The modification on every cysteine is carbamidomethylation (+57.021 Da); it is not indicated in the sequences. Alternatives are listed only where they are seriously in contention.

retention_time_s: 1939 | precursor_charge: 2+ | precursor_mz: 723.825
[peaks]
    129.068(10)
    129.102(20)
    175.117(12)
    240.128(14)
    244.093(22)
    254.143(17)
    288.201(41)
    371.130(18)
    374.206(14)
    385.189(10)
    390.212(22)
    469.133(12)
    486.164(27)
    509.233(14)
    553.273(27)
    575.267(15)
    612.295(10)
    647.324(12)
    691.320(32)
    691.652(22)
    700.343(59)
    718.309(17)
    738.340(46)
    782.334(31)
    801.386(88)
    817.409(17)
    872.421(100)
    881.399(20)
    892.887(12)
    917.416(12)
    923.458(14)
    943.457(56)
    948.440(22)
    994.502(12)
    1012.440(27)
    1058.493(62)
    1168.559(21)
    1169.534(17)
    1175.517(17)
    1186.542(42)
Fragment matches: 175.117: y1 | 390.212: y3 | 553.273: y4 | 700.343: y5 | 801.386: y6 | 872.421: y7 | 943.457: y8 | 1058.493: y9 | 1186.542: y10 | 1168.559: y10-H2O | 1169.534: y10-NH3 | 486.164: b4-H2O | 244.093: QD internal
Best hit: EMQDAATFYTNR
P(correct): 0.90
Chemical formula: C61H91N17O22S
Calculated monoisotopic mass: 1445.6245 Da
Share of listed intensity explained: 52%
Backbone bonds with an ion: 9 of 11
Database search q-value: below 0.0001
Measured neutral mass: 1445.635 Da
Stretches of unproven order: E1-M2, T10-N11

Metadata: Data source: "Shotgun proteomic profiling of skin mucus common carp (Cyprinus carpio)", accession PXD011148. The specimen is from Cyprinus carpio. Recorded for this sample: material: skin mucus; treatment: Ichthyophthirius multifiliis exposure by cohabitation; time: 1 day post-exposure; group: exposed 1 day. The protein sample was treated with trypsin for digestion. The instrument used was TripleTOF 5600.